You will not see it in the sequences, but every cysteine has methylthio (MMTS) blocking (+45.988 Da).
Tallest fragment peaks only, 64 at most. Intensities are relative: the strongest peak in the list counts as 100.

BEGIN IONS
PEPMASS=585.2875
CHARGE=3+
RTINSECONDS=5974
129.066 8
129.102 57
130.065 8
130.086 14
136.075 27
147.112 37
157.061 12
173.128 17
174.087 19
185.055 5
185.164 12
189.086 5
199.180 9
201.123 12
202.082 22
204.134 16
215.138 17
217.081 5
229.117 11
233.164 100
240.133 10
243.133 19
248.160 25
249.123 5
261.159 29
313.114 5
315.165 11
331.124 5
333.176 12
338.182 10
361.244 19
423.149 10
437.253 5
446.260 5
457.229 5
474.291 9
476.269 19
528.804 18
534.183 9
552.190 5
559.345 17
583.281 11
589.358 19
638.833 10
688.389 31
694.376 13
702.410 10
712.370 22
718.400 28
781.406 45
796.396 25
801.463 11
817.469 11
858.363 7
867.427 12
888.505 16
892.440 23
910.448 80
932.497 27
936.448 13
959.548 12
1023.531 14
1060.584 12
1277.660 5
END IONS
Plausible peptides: {"NSEFSEKDVELDLTK": "near certain"}
Precursor mass error: -0.6 ppm
Explained intensity: 32%
Bond coverage: 12 of 14
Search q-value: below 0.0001
Source protein: DNA mismatch repair protein MSH2 (MSH2, P25847)
Residues: 229-243
Species: Saccharomyces cerevisiae
Neutral mass: 1752.841 Da
Residues whose order the peaks leave open: N1-S2, S5-E6
Peaks accounted for:
129.102  y1-H2O
130.086  y1-NH3
147.112  y1
174.087  a2
185.055  b2-NH3
202.082  b2
248.160  y2
313.114  b3-H2O
331.124  b3
361.244  y3
457.229  int. DVEL
476.269  y4
589.358  y5
638.833  y11^2
712.370  y12^2
718.400  y6
817.469  y7
932.497  y8
1060.584  y9

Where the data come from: The sample comes from Saccharomyces cerevisiae. Experimental condition: material: whole cell lysate, affinity pulldown eluate; medium: YPD; time: mid-exponential phase. The proteins underwent trypsin digestion. Note that the instrument was Q Exactive.